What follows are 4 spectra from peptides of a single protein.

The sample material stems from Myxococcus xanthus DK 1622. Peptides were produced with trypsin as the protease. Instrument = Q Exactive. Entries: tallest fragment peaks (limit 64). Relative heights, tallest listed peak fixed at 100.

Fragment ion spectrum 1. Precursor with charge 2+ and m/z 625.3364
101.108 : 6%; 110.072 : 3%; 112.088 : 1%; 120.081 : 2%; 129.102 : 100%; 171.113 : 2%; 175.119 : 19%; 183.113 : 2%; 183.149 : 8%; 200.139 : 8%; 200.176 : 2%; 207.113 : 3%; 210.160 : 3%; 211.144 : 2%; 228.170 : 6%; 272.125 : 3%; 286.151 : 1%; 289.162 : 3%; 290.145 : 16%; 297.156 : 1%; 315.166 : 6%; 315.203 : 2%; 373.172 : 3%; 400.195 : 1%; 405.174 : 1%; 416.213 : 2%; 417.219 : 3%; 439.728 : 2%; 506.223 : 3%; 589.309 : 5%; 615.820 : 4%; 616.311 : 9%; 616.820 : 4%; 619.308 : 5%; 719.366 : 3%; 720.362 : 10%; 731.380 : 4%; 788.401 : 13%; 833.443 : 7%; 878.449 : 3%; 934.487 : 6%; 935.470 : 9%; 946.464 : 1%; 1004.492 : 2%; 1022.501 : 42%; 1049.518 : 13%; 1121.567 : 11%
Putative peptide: KVSFGSNINQR
Match confidence: confident
Fragment ions: 101.108 is a(1); 112.088 is imm. R-17; 120.081 is imm. F; 175.119 is y(1); 200.176 is a(2); 210.160 is b(2)-18; 211.144 is b(2)-17; 228.170 is b(2); 286.151 is y(2)-17; 297.156 is int SNI-18; 315.166 is int SNI; 315.203 is b(3); 400.195 is y(3)-17; 417.219 is y(3); 616.820 is precursor-17(2+); 720.362 is b(7); 731.380 is y(6); 788.401 is y(7); 935.470 is y(8); 1004.492 is y(9)-18; 1022.501 is y(9); 1121.567 is y(10)

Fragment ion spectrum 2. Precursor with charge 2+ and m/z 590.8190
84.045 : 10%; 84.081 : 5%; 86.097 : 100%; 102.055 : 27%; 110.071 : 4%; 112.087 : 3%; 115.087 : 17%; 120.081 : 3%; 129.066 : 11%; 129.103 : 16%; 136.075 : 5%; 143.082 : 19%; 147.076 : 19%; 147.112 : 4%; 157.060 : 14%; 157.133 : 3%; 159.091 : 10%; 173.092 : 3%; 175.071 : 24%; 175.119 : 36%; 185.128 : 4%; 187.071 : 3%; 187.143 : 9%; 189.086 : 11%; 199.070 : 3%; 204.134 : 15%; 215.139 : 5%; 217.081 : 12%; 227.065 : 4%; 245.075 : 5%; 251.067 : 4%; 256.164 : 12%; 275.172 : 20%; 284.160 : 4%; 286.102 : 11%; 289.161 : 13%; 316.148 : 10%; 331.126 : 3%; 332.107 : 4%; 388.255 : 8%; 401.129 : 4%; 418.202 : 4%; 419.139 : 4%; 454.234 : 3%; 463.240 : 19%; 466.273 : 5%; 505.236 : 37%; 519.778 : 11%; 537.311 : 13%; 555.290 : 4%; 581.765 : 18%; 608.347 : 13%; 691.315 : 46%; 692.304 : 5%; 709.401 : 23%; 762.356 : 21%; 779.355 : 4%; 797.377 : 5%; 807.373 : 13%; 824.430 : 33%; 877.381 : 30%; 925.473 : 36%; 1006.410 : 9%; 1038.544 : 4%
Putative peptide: AALTDTAAYRK
Match confidence: confident
Fragment ions: 84.081 is imm. K-17; 86.097 is imm. L/I; 112.087 is imm. R-17; 115.087 is a(2); 129.103 is y(1)-18; 136.075 is imm. Y; 143.082 is b(2); 147.112 is y(1); 256.164 is b(3); 454.234 is b(5)-18; 463.240 is y(8)(2+); 466.273 is y(3); 519.778 is y(9)(2+); 537.311 is y(4); 555.290 is y(10)(2+); 608.347 is y(5); 709.401 is y(6); 824.430 is y(7); 925.473 is y(8); 1038.544 is y(9)

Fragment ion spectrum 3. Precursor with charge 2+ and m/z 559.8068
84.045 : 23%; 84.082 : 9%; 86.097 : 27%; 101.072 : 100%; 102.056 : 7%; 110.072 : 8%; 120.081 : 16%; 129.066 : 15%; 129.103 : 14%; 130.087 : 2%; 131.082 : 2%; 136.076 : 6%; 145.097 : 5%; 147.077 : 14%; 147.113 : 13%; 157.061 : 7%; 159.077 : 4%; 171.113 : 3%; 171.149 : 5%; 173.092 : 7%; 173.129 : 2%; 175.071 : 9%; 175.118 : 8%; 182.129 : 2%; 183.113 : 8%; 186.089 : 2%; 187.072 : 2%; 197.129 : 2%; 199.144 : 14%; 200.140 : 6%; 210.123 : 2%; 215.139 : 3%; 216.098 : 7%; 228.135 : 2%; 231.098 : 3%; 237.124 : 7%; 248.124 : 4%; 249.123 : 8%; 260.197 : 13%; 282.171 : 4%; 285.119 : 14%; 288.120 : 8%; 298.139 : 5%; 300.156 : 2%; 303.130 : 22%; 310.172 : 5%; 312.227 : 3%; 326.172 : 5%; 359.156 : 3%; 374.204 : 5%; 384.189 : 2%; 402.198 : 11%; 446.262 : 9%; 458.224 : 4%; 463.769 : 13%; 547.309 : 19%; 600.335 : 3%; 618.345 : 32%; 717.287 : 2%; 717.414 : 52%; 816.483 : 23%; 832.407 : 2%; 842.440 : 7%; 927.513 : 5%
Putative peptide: SSQVVATGELK
Match confidence: confident
Fragment ions: 84.045 is imm. E-18; 84.082 is imm. K-17; 86.097 is imm. L/I; 101.072 is imm. Q; 102.056 is imm. E; 129.103 is y(1)-18; 130.087 is y(1)-17; 131.082 is int TG-28; 145.097 is int AT-28; 147.077 is a(2); 147.113 is y(1); 157.061 is b(2)-18; 159.077 is int TG; 171.113 is int VA; 171.149 is int VV-28; 173.092 is int AT; 175.071 is b(2); 187.072 is int GE; 199.144 is int VV; 200.140 is int QV-28; 216.098 is int SQ; 228.135 is int QV; 260.197 is y(2); 285.119 is b(3)-18; 288.120 is int TGE; 300.156 is int GEL; 303.130 is b(3); 359.156 is int ATGE; 374.204 is a(4); 384.189 is b(4)-18; 402.198 is b(4); 446.262 is y(4); 463.769 is y(9)-18(2+); 547.309 is y(5); 600.335 is y(6)-18; 618.345 is y(6); 717.414 is y(7); 816.483 is y(8); 927.513 is y(9)-17

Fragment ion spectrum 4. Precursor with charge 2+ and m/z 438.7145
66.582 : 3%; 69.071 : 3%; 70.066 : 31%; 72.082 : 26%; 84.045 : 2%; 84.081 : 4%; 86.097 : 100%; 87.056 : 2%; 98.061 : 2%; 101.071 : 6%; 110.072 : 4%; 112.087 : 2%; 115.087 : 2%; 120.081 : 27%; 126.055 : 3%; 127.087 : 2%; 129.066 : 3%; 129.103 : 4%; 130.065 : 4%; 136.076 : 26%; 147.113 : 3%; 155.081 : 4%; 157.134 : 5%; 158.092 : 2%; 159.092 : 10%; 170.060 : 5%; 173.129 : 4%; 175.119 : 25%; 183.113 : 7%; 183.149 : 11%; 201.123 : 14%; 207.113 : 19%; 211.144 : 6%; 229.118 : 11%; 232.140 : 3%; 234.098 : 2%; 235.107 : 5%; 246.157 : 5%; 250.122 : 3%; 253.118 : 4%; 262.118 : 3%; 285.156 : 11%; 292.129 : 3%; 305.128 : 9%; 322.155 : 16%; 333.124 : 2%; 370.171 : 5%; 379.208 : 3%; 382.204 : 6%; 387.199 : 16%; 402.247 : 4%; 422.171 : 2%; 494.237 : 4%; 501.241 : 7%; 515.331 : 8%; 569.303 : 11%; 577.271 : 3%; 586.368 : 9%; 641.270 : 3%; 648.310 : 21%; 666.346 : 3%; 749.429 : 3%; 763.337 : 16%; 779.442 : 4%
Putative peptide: IDFNPDR
Match confidence: confident
Fragment ions: 70.066 is imm. P; 86.097 is imm. L/I; 87.056 is imm. N; 112.087 is imm. R-17; 120.081 is imm. F; 158.092 is y(1)-17; 175.119 is y(1); 201.123 is a(2); 229.118 is b(2); 262.118 is int FN; 370.171 is y(3)-17; 387.199 is y(3); 501.241 is y(4); 648.310 is y(5); 763.337 is y(6)

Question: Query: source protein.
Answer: Outer membrane protein beta-barrel domain-containing protein (MXAN_5809, Q1D077).

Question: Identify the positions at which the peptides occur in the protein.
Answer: SSQVVATGELK (131-141), IDFNPDR (210-216), AALTDTAAYRK (228-238), KVSFGSNINQR (238-248).

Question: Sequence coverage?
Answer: The sequence coverage is 39 of 301 residues, equal to 13%.